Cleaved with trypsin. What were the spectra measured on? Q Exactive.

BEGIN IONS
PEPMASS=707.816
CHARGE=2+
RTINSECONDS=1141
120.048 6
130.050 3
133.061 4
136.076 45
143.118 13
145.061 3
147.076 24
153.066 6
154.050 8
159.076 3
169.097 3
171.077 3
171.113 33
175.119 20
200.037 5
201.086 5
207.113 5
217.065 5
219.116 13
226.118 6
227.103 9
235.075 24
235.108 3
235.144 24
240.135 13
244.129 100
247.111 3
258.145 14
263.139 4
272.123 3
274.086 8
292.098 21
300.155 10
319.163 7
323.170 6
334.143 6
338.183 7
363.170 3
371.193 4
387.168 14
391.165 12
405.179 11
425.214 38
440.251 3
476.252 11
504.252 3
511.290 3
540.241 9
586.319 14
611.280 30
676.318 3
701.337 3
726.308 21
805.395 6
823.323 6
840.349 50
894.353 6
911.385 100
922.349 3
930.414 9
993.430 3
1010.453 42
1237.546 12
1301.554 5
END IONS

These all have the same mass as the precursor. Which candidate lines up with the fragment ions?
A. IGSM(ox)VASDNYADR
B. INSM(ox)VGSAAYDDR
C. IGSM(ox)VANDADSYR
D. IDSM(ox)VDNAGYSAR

IGSM(ox)VANDADSYR (C). b and y ion matches: 9 for A, 4 for B, 14 for C and 2 for D.

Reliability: 0.99
Identified fragments: 911.385 (y8); 840.349 (y7); 136.076 (imm(Y)); 1010.453 (y9); 425.214 (y3); 171.113 (b2); 611.280 (y5); 235.075 (int SM(ox)); 726.308 (y6); 292.098 (int GSM(ox)); 175.119 (y1); 258.145 (b3); 387.168 (b4-H2O); 240.135 (b3-H2O); 219.116 (int M(ox)V-CO); 143.118 (a2); 391.165 (int GSM(ox)V); 1237.546 (y12-CH4SO); 476.252 (a5); 405.179 (b4); 540.241 (y4); 274.086 (int GSM(ox)-H2O); 338.183 (y2); 334.143 (int SM(ox)V); 823.323 (y7-NH3); 894.353 (y8-NH3); 217.065 (int SM(ox)-H2O); 1301.554 (y12); 511.290 (b6-CH4SO); 145.061 (int GS); 504.252 (b5); 440.251 (b5-CH4SO); 247.111 (int M(ox)V); 993.430 (y9-NH3)
Further peaks fit a co-eluting peptide: VAEAINNDPAVGDK/2 at m/z 706.85, with 300.155 (b3); 319.163 (y3); 371.193 (b4); 586.319 (y6)